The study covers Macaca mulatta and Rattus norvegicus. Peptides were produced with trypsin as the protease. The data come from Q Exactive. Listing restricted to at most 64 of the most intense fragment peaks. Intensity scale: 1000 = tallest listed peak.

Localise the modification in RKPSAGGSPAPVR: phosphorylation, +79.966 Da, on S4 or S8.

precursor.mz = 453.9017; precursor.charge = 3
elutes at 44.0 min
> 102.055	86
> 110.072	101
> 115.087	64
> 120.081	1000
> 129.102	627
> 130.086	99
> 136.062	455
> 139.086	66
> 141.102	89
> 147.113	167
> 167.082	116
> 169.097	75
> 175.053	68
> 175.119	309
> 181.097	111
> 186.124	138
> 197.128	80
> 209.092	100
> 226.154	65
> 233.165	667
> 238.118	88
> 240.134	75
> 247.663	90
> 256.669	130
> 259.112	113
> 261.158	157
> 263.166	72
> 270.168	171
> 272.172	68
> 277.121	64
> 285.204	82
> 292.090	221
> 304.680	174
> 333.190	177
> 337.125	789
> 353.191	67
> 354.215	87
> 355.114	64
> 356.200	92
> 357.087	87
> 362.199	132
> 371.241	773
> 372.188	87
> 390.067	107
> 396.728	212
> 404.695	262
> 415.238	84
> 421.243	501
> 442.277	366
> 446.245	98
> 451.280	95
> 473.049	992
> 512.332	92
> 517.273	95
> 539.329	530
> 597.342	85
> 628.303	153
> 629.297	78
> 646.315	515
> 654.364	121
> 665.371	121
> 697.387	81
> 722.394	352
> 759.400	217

Localization to S8 is in line with b6 at 597.342 and b7 at 654.364; localization to S4 is not. The site is S8, and the peptide is written RKPSAGGS(ph)PAPVR.

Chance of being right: 99%
Fragment matches: 175.119 is y1, 186.124 is y3(2+), 270.168 is y5(2+), 285.204 is b2, 304.680 is y6-98(2+), 333.190 is y7-98(2+), 354.215 is y3-17, 362.199 is b8-98(2+), 371.241 is y3, 421.243 is prec-98(3+), 442.277 is y4, 446.245 is b10-98(2+), 451.280 is b4-18, 539.329 is y5, 597.342 is b6, 654.364 is b7, 665.371 is y7-98, 722.394 is y8-98